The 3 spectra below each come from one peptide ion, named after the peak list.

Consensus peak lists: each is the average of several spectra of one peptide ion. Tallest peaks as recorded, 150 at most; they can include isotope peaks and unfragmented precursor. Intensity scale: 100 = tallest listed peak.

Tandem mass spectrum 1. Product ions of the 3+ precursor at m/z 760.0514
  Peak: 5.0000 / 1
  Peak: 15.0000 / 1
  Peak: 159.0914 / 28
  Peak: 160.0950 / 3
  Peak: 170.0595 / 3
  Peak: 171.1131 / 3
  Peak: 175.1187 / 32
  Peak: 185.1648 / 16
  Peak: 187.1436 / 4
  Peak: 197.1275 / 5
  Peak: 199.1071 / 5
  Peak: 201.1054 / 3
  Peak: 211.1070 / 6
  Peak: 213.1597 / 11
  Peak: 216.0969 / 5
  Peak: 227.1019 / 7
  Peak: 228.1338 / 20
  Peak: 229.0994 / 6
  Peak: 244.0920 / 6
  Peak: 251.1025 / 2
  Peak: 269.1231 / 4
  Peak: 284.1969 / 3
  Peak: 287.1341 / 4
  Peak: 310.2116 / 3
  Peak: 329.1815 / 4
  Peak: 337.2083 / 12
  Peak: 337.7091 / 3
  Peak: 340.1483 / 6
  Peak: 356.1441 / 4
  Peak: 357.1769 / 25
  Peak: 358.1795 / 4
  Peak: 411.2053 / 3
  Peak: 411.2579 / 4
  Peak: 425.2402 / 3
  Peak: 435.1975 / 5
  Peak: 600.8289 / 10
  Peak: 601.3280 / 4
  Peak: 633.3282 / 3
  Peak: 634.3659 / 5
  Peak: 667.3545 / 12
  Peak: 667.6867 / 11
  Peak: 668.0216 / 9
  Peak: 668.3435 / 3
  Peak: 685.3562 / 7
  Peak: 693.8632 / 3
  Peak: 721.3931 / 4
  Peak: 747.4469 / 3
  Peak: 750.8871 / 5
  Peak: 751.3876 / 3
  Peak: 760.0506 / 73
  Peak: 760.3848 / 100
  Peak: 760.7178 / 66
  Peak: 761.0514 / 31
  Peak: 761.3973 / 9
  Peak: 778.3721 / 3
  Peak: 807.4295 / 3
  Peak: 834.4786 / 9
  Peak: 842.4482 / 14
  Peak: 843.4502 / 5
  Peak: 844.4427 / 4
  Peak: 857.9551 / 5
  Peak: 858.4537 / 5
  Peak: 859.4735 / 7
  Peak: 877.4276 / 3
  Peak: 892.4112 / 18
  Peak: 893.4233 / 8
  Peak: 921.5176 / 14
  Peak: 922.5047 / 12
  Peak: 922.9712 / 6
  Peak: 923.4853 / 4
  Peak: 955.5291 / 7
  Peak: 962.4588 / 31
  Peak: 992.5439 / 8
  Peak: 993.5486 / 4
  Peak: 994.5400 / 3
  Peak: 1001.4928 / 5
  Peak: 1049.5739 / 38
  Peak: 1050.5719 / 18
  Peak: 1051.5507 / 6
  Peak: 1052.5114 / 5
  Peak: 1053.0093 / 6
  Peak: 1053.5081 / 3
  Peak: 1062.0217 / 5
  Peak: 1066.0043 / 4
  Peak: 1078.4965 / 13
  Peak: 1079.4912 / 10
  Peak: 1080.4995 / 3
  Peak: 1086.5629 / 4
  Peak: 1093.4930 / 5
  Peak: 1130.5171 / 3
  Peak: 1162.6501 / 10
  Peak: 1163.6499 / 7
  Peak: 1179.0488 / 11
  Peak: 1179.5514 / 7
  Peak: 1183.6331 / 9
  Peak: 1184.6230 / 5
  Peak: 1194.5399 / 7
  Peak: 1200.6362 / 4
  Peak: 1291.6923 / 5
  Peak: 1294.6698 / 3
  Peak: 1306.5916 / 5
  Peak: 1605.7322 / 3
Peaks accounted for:
159.0914  imm W
160.0950  imm W isotope
175.1187  y1
251.1025  a2
329.1815  int TLN
337.2083  y5²⁺
337.7091  y5²⁺ isotope
435.1975  b3
600.8289  y10²⁺
601.3280  y10²⁺ isotope
667.3545  y16³⁺
667.6867  y16³⁺ isotope
668.0216  y16³⁺ 2nd isotope
685.3562  y11-NH3²⁺
693.8632  y11²⁺
750.8871  y12²⁺
751.3876  y12²⁺ isotope
760.0506  parent³⁺
760.3848  parent³⁺ isotope
760.7178  parent³⁺ 2nd isotope
761.0514  parent³⁺ 3rd isotope
778.3721  b6
807.4295  y13²⁺
842.4482  y7-NH3
843.4502  y7-NH3 isotope
844.4427  y7-NH3 2nd isotope
857.9551  y14²⁺
858.4537  y14²⁺ isotope
859.4735  y7
892.4112  b7
893.4233  b7 isotope
955.5291  y8-NH3
1052.5114  b17²⁺
1053.0093  b17²⁺ isotope
1053.5081  b17²⁺ 2nd isotope
1078.4965  b8
1079.4912  b8 isotope
1080.4995  b8 2nd isotope
1086.5629  y9-NH3
1183.6331  y10-NH3
1184.6230  y10-NH3 isotope
1200.6362  y10
1306.5916  b10
1605.7322  b13
Candidates: {"YDRETLNWPMIGEQLTRR": 0.99}
Molecular formula: C99H156N30O30S
Calculated mass: 2277.1324 Da
From protein: Histidine biosynthesis bifunctional protein HisB (hisB, P06987)
Residues the ladder does not order: Y1-D2, P9-M10, G12-E13, Q14-R17

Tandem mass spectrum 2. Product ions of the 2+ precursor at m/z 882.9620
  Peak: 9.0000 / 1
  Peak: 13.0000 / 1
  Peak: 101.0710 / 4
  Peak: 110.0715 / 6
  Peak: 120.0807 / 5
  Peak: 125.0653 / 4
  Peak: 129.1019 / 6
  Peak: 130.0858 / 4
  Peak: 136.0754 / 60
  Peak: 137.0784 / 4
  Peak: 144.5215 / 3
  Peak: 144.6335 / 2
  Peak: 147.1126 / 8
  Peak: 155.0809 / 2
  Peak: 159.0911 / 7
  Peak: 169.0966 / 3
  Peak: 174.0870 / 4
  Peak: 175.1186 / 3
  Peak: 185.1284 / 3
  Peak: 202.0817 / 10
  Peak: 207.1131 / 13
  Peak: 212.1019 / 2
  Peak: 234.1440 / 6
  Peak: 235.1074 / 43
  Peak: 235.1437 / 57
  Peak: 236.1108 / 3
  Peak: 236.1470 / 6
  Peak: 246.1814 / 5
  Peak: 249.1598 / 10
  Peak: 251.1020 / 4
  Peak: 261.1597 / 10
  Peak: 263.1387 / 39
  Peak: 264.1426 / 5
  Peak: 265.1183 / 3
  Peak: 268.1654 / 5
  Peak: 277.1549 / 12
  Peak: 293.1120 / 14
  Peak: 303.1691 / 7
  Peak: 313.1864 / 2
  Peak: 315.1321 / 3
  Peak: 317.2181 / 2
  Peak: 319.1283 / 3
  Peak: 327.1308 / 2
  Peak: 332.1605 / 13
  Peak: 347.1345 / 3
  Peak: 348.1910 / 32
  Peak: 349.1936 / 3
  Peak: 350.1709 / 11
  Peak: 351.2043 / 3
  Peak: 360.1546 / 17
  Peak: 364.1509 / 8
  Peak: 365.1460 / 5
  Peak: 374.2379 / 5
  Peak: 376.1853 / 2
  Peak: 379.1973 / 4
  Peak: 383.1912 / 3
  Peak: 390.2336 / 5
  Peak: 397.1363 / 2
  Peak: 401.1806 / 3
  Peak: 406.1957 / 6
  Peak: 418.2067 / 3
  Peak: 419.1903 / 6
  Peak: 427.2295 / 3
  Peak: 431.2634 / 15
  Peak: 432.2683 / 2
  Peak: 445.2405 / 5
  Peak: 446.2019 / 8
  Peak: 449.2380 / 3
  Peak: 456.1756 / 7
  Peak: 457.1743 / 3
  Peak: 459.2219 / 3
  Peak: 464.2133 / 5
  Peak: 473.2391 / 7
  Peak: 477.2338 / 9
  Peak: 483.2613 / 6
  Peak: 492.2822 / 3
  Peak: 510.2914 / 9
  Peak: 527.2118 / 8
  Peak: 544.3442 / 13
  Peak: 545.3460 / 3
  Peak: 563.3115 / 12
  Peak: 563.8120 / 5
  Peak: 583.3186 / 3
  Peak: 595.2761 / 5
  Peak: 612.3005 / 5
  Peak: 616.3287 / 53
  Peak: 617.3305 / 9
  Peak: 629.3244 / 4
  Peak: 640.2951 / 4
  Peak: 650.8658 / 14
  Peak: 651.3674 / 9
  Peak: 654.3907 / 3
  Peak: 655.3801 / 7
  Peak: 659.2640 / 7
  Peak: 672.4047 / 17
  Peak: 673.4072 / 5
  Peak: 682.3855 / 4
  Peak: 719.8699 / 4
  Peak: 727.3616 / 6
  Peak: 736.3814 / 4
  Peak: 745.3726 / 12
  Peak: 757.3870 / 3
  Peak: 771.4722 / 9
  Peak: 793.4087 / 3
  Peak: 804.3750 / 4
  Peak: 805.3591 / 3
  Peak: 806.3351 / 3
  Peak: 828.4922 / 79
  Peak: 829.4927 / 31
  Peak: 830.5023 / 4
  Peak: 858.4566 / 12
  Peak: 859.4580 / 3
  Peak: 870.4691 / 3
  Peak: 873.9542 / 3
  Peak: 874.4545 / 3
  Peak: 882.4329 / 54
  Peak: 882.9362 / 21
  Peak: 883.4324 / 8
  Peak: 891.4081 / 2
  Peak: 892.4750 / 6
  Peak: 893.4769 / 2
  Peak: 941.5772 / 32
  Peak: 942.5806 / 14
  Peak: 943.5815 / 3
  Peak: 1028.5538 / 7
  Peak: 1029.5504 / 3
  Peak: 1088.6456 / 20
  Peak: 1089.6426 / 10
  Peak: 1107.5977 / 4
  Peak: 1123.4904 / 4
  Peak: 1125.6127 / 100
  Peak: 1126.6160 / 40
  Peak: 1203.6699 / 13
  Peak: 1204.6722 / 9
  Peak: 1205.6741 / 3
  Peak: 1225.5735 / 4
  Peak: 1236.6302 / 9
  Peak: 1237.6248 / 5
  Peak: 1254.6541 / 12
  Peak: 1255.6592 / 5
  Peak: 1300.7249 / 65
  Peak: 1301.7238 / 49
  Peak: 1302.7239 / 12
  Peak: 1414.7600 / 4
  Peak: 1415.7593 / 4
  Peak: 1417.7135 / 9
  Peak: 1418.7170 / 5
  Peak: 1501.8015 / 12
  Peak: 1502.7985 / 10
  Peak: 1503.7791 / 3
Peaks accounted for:
101.0710  imm Q
120.0807  imm F
129.1019  y1-H2O
130.0858  y1-NH3
136.0754  imm Y
137.0784  imm Y isotope
147.1126  y1
235.1437  a2
236.1470  a2 isotope
246.1814  y2
251.1020  int YS
261.1597  int FI
263.1387  b2
264.1426  b2 isotope
317.2181  y3
332.1605  b3-H2O
350.1709  b3
360.1546  int PDF
374.2379  y4
376.1853  int DFI
431.2634  y5
432.2683  y5 isotope
473.2391  int PDFI
544.3442  y6
545.3460  y6 isotope
629.3244  int PDFIGV
650.8658  y13²⁺
651.3674  y13²⁺ isotope
655.3801  y7-NH3
659.2640  b6-H2O
672.4047  y7
673.4072  y7 isotope
771.4722  y8
806.3351  b7-H2O
828.4922  y9
829.4927  y9 isotope
830.5023  y9 2nd isotope
873.9542  parent-H2O²⁺
874.4545  parent-H2O²⁺ isotope
941.5772  y10
942.5806  y10 isotope
943.5815  y10 2nd isotope
1088.6456  y11
1089.6426  y11 isotope
1203.6699  y12
1204.6722  y12 isotope
1205.6741  y12 2nd isotope
1300.7249  y13
1301.7238  y13 isotope
1302.7239  y13 2nd isotope
Candidates: {"VYSN(deam)PDFIGVQLGGAVK": 0.99}
Molecular formula: C81H125N19O25
Calculated mass: 1763.9094 Da
From protein: Glycerol-3-phosphate dehydrogenase [NAD(P)+] (gpsA, P0A6S7)
Residues the ladder does not order: V1-Y2

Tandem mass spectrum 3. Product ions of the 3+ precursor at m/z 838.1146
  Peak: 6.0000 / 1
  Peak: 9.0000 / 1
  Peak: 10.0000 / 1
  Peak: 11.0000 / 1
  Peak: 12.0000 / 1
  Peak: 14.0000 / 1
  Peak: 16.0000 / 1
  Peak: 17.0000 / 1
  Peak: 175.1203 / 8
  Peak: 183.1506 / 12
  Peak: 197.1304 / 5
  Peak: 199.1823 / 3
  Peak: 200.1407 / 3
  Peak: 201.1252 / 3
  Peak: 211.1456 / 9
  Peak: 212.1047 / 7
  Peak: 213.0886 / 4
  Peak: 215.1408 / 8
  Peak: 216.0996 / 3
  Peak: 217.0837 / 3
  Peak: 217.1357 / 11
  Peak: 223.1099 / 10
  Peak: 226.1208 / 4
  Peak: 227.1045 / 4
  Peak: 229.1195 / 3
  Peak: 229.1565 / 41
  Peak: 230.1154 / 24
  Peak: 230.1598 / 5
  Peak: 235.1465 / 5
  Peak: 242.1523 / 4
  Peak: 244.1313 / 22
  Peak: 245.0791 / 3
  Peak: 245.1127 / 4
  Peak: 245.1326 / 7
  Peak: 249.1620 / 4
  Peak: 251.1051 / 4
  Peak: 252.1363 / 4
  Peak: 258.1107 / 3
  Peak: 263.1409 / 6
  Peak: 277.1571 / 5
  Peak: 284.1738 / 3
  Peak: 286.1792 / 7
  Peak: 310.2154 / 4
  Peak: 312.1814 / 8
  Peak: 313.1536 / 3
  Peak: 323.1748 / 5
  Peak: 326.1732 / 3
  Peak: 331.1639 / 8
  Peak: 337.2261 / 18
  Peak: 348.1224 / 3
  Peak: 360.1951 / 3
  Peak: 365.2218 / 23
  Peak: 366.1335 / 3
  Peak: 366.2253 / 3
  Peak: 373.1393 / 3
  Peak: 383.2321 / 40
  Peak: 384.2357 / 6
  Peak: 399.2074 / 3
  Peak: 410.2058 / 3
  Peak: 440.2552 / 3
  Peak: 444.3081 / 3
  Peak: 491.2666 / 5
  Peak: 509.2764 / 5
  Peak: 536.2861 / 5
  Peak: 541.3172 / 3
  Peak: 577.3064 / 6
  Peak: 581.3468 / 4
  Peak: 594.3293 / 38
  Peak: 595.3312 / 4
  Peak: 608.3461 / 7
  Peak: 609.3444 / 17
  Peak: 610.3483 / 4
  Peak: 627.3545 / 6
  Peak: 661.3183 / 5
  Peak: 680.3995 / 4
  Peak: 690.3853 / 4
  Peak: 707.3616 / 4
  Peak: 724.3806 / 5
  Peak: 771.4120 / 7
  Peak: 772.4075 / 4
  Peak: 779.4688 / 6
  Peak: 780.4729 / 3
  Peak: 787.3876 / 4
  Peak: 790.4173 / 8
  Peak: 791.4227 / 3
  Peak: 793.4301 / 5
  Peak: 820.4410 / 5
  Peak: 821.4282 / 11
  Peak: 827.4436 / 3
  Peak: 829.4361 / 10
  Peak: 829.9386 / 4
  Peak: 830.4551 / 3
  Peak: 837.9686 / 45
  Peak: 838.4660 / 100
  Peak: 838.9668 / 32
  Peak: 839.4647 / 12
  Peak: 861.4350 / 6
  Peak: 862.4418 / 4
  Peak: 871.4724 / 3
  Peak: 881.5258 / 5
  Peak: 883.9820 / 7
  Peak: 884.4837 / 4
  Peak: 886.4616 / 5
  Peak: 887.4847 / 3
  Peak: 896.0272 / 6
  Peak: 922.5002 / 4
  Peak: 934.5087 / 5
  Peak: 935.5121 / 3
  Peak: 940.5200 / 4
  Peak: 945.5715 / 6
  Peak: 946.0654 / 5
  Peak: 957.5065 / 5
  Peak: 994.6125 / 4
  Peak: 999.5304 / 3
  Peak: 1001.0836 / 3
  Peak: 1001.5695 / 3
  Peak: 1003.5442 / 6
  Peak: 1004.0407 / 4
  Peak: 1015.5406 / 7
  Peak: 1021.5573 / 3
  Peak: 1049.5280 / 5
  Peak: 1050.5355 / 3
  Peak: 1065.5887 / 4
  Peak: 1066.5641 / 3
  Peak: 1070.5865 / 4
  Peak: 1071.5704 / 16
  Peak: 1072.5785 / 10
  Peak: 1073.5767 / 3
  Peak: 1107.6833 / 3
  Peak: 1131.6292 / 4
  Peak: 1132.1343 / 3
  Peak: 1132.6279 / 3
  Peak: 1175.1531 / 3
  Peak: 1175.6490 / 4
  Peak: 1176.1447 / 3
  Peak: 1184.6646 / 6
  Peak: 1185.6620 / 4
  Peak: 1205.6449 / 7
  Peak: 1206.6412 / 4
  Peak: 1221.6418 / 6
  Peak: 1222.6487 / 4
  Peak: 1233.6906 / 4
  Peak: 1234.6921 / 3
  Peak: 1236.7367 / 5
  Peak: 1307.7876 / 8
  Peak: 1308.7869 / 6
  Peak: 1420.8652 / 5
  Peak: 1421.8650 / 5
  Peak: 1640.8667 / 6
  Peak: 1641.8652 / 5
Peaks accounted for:
223.1099  a2
251.1051  b2
284.1738  y2
348.1224  b3-H2O
366.1335  b3
541.3172  y4
881.5258  y7
896.0272  y15²⁺
945.5715  y16²⁺
946.0654  y16²⁺ isotope
994.6125  y8
1001.0836  y17-NH3²⁺
1001.5695  y17-NH3²⁺ isotope
1065.5887  y18-NH3²⁺
1107.6833  y9
1131.6292  y19²⁺
1132.1343  y19²⁺ isotope
1132.6279  y19²⁺ 2nd isotope
1175.1531  y20²⁺
1175.6490  y20²⁺ isotope
1176.1447  y20²⁺ 2nd isotope
1236.7367  y10
1307.7876  y11
1308.7869  y11 isotope
1420.8652  y12
1421.8650  y12 isotope
Candidates: {"YSDEQVEQLLAELLNILEKHK": 0.90}
Molecular formula: C112H182N28O37
Calculated mass: 2511.3221 Da
Residues the ladder does not order: E4-Q5, E7-L9, N15-L17, E18-K19, H20-K21

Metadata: Species of origin: Escherichia coli. Dissociation method: HCD.